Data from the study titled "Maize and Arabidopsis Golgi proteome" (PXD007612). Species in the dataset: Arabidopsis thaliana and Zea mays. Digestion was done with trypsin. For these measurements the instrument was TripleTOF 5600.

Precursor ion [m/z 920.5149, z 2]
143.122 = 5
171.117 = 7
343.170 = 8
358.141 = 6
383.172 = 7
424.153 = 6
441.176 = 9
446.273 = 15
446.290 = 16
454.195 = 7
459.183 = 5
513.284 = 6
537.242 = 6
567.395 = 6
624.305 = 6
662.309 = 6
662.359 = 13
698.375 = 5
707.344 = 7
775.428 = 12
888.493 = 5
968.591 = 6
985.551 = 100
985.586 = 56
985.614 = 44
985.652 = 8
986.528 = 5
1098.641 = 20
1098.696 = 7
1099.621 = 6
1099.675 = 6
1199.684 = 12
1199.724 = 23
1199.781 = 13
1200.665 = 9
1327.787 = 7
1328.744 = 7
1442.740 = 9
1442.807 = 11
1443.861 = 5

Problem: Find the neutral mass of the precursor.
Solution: Computed: 1839.015 Da. Method: (m/z − 1.00728) × 2.

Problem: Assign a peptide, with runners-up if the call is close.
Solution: GLLNDQTLPLLTDSALR (confident, 99%)

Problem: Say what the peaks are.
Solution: a(2) at 143.122, b(2) at 171.117, internal-NDQ at 358.141, y(4) at 446.273, internal-NDQT at 459.183, b(5) at 513.284, b(6)-NH3 at 624.305, y(6) at 662.359, y(7) at 775.428, y(8) at 888.493, y(9) at 985.551, y(10) at 1098.641, y(11) at 1199.684, y(12) at 1327.787, y(13) at 1442.807

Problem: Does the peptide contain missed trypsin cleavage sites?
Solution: No missed sites.

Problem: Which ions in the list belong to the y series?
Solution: y4, y6, y7, y8, y9, y10, y11, y12 and y13.

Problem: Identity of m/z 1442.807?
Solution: m/z 1442.807 is labelled y(13), which refers to the last 13 residues (DQTLPLLTDSALR), charge 1+.